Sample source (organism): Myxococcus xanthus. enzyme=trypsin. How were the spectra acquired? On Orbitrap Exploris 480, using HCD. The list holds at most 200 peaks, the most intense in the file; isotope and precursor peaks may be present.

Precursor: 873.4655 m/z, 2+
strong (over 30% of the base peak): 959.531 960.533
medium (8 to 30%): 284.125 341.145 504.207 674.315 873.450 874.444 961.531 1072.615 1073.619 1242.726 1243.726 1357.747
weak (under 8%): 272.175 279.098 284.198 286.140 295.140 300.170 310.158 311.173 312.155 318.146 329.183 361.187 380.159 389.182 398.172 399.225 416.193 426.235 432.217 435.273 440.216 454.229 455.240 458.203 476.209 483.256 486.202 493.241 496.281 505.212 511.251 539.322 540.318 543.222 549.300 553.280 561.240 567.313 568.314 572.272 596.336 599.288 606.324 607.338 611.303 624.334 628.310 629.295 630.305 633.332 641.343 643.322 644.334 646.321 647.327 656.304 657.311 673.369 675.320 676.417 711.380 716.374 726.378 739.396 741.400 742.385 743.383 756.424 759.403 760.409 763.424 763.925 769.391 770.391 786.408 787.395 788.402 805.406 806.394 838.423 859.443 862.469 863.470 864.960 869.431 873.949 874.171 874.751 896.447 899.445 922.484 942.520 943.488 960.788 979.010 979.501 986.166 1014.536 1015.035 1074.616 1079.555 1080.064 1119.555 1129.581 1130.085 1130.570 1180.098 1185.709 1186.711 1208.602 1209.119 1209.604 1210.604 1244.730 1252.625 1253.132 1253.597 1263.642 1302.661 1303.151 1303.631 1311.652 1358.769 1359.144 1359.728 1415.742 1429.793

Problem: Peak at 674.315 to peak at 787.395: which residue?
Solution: The gap comes to 113.080. The residue that fits is leucine or isoleucine (L/I), residue mass 113.084.

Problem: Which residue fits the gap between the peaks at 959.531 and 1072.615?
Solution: Subtraction gives 113.084, which matches the residue mass of leucine or isoleucine (L/I) (113.084).

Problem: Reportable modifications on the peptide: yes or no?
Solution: No reportable modification.

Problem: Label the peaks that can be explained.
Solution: 435.27 y3, 676.42 y6, 862.47 y8, 959.53 y9, 1072.62 y10, 1185.71 y11, 1242.73 y12, 1357.75 y13, 763.42 y15^2, 318.15 b3, 389.18 b4, 504.21 b5, 561.24 b6, 674.32 b7, 787.40 b8, 1311.65 b14, 942.52 y9-NH3, 486.20 b5-H2O, 543.22 b6-H2O, 656.30 b7-H2O, 769.39 b8-H2O, 361.19 a4, 646.32 a7, 759.40 a8, 864.96 p-NH3^2, 284.13 int PAD, 284.20 int GLI, 286.14 int DGL, 341.15 int GPAD, 399.23 int DGLI, 454.23 int PADGL, 567.31 int PADGLI, 505.21 b5 isotope, 568.31 int PADGLI isotope, 647.33 a7 isotope, 657.31 b7-H2O isotope, 675.32 b7 isotope, 760.41 a8 isotope, 763.93 y15^2 isotope, 770.39 b8-H2O isotope, 788.40 b8 isotope, 863.47 y8 isotope, 960.53 y9 isotope, 961.53 y9 2nd isotope, 1073.62 y10 isotope, 1074.62 y10 2nd isotope, 1186.71 y11 isotope, 1243.73 y12 isotope, 1244.73 y12 2nd isotope

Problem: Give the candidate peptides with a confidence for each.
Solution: YGPADGLIPGEAAVFLR
Confidence: 99%

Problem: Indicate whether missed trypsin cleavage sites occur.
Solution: Missed cleavages: none.

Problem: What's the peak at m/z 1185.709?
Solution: m/z 1185.709 represents y11, namely the last 11 residues (LIPGEAAVFLR), charge 1+.

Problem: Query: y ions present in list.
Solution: y3, y6, y8, y9, y10, y11, y12, y13 and y15.

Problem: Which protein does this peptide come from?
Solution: Beta-ketoacyl synthase N-terminal domain-containing protein (MXAN_2097, Q1DAJ8), residues 187 to 203.